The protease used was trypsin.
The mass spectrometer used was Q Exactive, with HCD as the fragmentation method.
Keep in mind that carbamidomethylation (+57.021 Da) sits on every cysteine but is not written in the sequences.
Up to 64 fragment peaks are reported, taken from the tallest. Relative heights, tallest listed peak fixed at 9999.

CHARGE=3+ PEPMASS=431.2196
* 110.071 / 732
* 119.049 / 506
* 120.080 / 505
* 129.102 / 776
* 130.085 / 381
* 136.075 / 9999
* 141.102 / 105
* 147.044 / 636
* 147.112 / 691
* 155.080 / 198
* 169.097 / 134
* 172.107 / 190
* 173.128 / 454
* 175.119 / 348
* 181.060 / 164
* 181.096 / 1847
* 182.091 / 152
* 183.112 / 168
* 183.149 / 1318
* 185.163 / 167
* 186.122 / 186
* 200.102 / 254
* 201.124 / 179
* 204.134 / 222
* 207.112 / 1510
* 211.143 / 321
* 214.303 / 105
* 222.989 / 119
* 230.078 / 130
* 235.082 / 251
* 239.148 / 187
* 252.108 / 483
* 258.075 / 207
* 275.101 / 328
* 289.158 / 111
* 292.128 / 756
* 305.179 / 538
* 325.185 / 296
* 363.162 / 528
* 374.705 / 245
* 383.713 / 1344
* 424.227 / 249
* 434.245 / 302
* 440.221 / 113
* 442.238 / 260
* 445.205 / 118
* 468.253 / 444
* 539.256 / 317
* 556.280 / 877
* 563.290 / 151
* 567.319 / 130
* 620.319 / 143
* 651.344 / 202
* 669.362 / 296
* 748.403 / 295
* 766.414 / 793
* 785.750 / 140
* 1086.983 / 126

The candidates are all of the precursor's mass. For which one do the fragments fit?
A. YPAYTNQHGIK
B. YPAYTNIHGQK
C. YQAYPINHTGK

YQAYPINHTGK, listed as C. Ion types: b and y; matched: 1 for A, 1 for B and 10 for C.

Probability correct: 0.99
Fragment ions:
| m/z | ion |
|---|---|
| 110.071 | imm(H) |
| 129.102 | y1-H2O |
| 130.085 | y1-NH3 |
| 136.075 | imm(Y) |
| 147.112 | y1 |
| 172.107 | internal QA-CO |
| 183.149 | internal PI-CO |
| 186.122 | y2-H2O |
| 200.102 | internal QA |
| 204.134 | y2 |
| 211.143 | internal PI |
| 252.108 | internal NH |
| 275.101 | b2-NH3 |
| 292.128 | b2 |
| 305.179 | y3 |
| 325.185 | internal PIN |
| 363.162 | b3 |
| 374.705 | y7-H2O++ |
| 383.713 | y7++ |
| 424.227 | y4-H2O |
| 442.238 | y4 |
| 539.256 | y5-NH3 |
| 556.280 | y5 |
| 563.290 | internal PINHT |
| 669.362 | y6 |
| 748.403 | y7-H2O |
| 766.414 | y7 |